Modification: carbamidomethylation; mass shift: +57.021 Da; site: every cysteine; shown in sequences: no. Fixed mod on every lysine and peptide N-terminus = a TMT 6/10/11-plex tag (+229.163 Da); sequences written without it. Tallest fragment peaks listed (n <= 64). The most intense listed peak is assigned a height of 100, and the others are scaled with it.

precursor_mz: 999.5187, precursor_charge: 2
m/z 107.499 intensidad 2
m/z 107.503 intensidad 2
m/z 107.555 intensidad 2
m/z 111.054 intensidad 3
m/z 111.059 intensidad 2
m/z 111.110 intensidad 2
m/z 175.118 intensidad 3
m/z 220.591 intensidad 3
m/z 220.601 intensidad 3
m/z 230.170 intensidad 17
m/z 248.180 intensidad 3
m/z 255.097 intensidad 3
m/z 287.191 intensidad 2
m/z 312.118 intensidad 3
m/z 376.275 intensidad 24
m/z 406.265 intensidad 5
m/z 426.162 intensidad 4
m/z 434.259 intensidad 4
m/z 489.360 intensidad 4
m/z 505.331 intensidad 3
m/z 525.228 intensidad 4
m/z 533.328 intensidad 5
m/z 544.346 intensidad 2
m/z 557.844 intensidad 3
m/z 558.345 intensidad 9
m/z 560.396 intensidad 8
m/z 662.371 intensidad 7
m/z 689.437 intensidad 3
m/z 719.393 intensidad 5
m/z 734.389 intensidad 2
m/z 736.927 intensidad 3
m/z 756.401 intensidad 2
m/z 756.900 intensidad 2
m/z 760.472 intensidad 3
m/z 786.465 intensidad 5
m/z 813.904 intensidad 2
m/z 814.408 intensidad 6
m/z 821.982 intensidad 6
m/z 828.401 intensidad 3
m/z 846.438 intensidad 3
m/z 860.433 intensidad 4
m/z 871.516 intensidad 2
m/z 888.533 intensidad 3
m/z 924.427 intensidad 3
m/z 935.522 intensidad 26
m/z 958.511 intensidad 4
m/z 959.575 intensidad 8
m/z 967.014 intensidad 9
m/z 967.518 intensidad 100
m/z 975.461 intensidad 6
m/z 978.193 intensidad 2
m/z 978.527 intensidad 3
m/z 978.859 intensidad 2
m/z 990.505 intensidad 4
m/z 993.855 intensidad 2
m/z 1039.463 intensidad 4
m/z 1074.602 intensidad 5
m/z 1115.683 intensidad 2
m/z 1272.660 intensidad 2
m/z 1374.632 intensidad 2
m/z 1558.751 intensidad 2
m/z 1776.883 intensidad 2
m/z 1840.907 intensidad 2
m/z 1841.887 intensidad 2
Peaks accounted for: 230.170 (whole tag), 287.191 (b1), 376.275 (y1), 406.265 (a2), 434.259 (b2), 489.360 (y2), 505.331 (a3), 533.328 (b3), 560.396 (y3), 662.371 (b4), 689.437 (y4), 760.472 (y5), 860.433 (b6-CH4SO), 871.516 (y7-NH3), 888.533 (y7), 924.427 (b6), 959.575 (y8), 967.518 (prec-CH4SO++), 975.461 (b7-CH4SO), 990.505 (prec-H2O++), 1039.463 (b7), 1074.602 (y9), 1272.660 (y11-CH4SO), 1374.632 (b12-CH4SO), 1558.751 (b14-CH4SO)
Proposed sequence: GFVEM(+15.99)DDAGAAEAIK, probability 0.99
Chemical formula: C81[13C]8H142N18[15N]2O29S
Theoretical neutral mass: 1997.0181 Da
Share of listed intensity explained: 61%
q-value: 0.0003
Species: Oceanidesulfovibrio marinus
Measured neutral mass: 1997.023 Da
Cleavage: one end was not made by the enzyme
Order taken from the database: M5-D6, G9-A10

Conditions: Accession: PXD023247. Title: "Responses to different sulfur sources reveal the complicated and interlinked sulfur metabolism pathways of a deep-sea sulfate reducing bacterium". Taxonomy: Oceanidesulfovibrio marinus. Experimental condition: run type: fraction series; strain: CS1; material: cells. The digesting enzyme was trypsin. Recorded with HCD fragmentation (instrument: Q Exactive Plus).